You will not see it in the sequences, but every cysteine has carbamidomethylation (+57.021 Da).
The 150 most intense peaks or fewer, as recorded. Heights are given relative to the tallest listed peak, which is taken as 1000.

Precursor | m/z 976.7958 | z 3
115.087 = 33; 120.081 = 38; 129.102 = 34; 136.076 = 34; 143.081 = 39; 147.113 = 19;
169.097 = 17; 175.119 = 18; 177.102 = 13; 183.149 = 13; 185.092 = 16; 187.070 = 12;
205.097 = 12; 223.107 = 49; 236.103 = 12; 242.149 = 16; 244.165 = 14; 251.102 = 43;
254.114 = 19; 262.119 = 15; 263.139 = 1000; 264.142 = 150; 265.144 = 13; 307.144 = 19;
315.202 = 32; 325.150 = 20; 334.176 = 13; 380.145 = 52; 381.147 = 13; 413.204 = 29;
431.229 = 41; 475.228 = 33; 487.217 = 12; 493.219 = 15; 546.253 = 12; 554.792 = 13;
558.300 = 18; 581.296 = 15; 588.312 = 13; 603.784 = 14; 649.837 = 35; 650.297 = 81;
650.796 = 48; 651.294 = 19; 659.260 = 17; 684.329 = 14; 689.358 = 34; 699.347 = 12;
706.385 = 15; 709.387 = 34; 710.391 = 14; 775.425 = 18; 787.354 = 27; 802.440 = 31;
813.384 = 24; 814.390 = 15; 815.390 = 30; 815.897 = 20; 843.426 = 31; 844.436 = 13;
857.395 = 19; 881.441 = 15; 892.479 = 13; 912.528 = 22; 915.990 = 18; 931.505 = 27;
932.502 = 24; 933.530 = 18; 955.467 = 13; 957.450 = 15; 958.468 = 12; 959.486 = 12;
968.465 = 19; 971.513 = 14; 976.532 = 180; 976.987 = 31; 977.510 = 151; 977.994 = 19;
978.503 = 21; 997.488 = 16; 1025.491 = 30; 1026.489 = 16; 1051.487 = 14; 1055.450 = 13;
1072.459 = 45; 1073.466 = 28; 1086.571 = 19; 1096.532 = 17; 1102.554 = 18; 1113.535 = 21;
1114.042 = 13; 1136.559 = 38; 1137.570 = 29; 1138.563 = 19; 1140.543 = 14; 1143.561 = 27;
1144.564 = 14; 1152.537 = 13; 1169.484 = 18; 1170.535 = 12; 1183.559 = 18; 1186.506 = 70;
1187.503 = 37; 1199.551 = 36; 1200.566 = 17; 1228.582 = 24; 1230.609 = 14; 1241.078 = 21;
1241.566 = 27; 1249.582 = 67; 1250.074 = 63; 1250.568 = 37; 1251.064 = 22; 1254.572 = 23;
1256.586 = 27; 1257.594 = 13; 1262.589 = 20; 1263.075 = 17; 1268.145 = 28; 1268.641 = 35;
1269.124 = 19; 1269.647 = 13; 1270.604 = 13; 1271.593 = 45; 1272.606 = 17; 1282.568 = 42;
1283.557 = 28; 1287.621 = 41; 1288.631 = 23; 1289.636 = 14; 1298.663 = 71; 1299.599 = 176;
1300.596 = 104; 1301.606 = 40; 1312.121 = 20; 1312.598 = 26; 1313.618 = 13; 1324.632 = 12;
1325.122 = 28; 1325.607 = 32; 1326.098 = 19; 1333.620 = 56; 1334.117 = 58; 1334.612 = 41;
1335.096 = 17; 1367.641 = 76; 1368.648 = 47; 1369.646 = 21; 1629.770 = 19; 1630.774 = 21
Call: [+43.0058]-VVGDRENGSDNLPSSAGSGDKPLSDPAPF
Probability correct: 99%
Mods: carbamylation on the N-terminus
Theoretical neutral mass: 2927.3533 Da
Share of listed intensity explained: 56%
Cleavages seen: 17 of 28
Source protein: Tumor protein D54 (TPD52L2, O43399)
Protein's organism: Homo sapiens
Measured neutral mass: 2927.366 Da
Fragment assignments: 115.087 (a_1) | 120.081 (imm(F)) | 143.081 (b_1) | 169.097 (internal-PA) | 185.092 (internal-PS) | 242.149 (b_2) | 263.139 (y_2) | 264.142 (y_2 M+1) | 265.144 (y_2 M+2) | 334.176 (y_3) | 413.204 (internal-PLSD) | 431.229 (y_4) | 487.217 (internal-PSSAGS) | 546.253 (y_5) | 581.296 (internal-PLSDPA) | 650.297 (b_12^2+) | 650.796 (b_12^2+ M+1) | 651.294 (b_12^2+ M+2) | 699.347 (b_6) | 813.384 (b_7) | 814.390 (b_7 M+1) | 815.390 (y_17^2+) | 815.897 (y_17^2+ M+1) | 843.426 (y_8) | 844.436 (y_8 M+1) | 957.450 (b_9) | 971.513 (y_9) | 1055.450 (b_10-NH3) | 1072.459 (b_10) | 1073.466 (b_10 M+1) | 1143.561 (y_11) | 1144.564 (y_11 M+1) | 1169.484 (b_11-NH3) | 1183.559 (b_24-NH3^2+) | 1186.506 (b_11) | 1187.503 (b_11 M+1) | 1230.609 (y_12) | 1241.078 (b_25-NH3^2+) | 1249.582 (b_25^2+) | 1250.074 (b_25^2+ M+1) | 1250.568 (b_25^2+ M+2) | 1251.064 (b_25^2+ M+3) | 1270.604 (y_13-NH3) | 1271.593 (a_12) | 1272.606 (a_12 M+1) | 1282.568 (b_12-NH3) | 1287.621 (y_13) | 1288.631 (y_13 M+1) | 1289.636 (y_13 M+2) | 1299.599 (b_12) | 1300.596 (b_12 M+1) | 1301.606 (b_12 M+2) | 1324.632 (b_27-H2O^2+) | 1325.122 (b_27-NH3^2+) | 1333.620 (b_27^2+) | 1334.117 (b_27^2+ M+1) | 1334.612 (b_27^2+ M+2) | 1335.096 (y_27-H2O^2+) | 1629.770 (y_17) | 1630.774 (y_17 M+1)

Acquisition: The sample was taken from Homo sapiens. Conditions of this sample: material: cell line; strain: KURAMOCHI. MS2 fragmentation method: HCD.